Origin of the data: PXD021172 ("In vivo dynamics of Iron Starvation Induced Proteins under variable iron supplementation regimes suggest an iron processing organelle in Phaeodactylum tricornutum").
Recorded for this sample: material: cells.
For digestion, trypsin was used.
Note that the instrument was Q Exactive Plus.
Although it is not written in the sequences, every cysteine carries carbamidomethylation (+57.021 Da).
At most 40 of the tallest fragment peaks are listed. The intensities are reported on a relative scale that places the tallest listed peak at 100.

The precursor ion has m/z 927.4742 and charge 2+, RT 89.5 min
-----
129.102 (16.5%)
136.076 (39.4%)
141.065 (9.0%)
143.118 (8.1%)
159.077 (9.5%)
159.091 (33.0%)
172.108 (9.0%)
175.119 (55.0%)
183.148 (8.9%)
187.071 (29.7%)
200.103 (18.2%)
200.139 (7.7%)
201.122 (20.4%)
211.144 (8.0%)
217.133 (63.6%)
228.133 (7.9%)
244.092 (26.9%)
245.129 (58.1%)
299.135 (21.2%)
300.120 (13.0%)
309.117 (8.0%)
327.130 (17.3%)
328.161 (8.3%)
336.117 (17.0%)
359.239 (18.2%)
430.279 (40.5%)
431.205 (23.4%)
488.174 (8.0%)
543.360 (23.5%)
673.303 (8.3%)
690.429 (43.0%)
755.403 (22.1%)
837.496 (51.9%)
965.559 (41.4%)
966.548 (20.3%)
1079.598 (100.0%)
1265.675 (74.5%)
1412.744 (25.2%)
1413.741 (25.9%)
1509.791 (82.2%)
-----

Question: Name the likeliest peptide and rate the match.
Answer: ADGTPFWNQFFIAALR
ID confidence: very high

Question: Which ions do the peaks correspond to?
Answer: 175.119 -> y(1)+ | 359.239 -> y(3)+ | 430.279 -> y(4)+ | 543.360 -> y(5)+ | 690.429 -> y(6)+ | 837.496 -> y(7)+ | 965.559 -> y(8)+ | 1079.598 -> y(9)+ | 1265.675 -> y(10)+ | 1412.744 -> y(11)+ | 1509.791 -> y(12)+ | 755.403 -> y(12)++ | 187.071 -> b(2)+ | 244.092 -> b(3)+ | 327.130 -> b(4)-H2O+ | 159.077 -> a(2)+ | 217.133 -> int(PF-CO) | 245.129 -> int(PF) | 431.205 -> int(PFW) | 159.091 -> imm(W) | 1413.741 -> y(11)+ isotope

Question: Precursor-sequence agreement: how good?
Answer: Against the calculated m/z of 927.4703, the error is +4.2 ppm.

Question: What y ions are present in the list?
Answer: y1, y3, y4, y5, y6, y7, y8, y9, y10, y11 and y12.

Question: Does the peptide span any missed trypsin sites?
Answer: None present.

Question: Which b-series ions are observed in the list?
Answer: b2 and b3.